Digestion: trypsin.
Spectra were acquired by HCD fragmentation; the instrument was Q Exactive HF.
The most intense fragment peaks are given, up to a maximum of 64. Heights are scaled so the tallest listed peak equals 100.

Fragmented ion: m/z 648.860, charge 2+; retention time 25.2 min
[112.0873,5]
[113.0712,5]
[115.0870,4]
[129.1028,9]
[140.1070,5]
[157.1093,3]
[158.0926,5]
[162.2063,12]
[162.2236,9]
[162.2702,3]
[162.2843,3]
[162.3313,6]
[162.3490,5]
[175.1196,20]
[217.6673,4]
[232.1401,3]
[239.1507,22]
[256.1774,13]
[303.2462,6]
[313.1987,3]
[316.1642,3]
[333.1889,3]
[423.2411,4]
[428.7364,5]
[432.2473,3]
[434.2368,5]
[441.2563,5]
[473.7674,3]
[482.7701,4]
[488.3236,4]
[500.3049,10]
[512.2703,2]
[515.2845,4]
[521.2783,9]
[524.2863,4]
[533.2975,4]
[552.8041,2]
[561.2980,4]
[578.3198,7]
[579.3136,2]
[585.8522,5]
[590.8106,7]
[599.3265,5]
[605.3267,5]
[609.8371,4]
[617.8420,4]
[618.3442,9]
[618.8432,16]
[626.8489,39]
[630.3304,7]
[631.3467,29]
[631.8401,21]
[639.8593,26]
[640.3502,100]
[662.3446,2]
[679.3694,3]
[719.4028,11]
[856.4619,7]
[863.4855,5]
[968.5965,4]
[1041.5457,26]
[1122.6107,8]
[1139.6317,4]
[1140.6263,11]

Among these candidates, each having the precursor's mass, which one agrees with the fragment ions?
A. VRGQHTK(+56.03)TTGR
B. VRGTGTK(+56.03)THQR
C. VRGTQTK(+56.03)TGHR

Best fit: A
Counting the matched b and y ions gives 20 for A, 7 for B and 7 for C.

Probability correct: 90%
Fragment matches: y1 175.1196, y2 232.1401, y3 333.1889, y4 434.2368, y6 719.4028, y7 856.4619, y7(2+) 428.7364, y9 1041.5457, y9(2+) 521.2783, y10(2+) 599.3265, b2 256.1774, b3 313.1987, b4 441.2563, b5 578.3198, b6 679.3694, b7 863.4855, b7(2+) 432.2473, b8(2+) 482.7701, b9(2+) 533.2975, b10 1122.6107, y1-H2O 157.1093, y1-NH3 158.0926, y3-NH3 316.1642, y9-H2O(2+) 512.2703, y10-NH3(2+) 590.8106, b2-NH3 239.1507, b6-NH3 662.3446, b8-H2O(2+) 473.7674, b9-H2O(2+) 524.2863, b10-H2O(2+) 552.8041, precursor-H2O(2+) 639.8593, precursor-NH3(2+) 640.3502, imm. R-NH3 112.0873